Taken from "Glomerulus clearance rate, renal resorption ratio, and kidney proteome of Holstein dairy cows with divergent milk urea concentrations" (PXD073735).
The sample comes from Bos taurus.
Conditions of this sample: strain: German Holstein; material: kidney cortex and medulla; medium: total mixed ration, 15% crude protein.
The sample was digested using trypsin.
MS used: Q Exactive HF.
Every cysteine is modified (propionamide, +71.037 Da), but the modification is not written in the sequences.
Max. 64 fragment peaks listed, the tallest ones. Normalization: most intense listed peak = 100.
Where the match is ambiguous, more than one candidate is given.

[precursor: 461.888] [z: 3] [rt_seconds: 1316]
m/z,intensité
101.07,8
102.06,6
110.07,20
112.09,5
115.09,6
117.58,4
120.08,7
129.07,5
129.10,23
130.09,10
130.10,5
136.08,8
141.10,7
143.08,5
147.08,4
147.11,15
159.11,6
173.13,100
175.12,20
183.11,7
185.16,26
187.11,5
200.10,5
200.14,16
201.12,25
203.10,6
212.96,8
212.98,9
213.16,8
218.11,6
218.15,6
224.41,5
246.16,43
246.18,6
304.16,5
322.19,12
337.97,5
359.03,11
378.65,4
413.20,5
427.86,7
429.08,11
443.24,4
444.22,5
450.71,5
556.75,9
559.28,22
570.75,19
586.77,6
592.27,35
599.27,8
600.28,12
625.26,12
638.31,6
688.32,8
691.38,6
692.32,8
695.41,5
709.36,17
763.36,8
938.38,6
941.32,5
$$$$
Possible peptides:
1) SIAATDHEPTDAR [99%]
Mods: none | Chemical formula: C56H90N18O23 | Calculated monoisotopic mass: 1382.6426 Da | Explained intensity: 45% | Cleavages seen: 7 of 12 | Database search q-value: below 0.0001 | Protein match: Glutamyl aminopeptidase (ENPEP, Q32LQ0) | Species: Bos taurus | Observed mass: 1382.642 Da | Order not fixed by the main ion series: S1-I2, A4-D6, P9-D11
Fragment annotation: 173.13: a2, 246.16: y2, 592.27: y11^2, 201.12: b2, 559.28: b6, 110.07: H immonium, 175.12: y1, 556.75: y10^2, 688.32: y6, 183.11: b2-H2O, 102.06: E immonium, 115.09: internal-AA-CO, 112.09: R-NH3 immonium, 444.22: y4-H2O, 413.20: b8^2, 143.08: internal-AA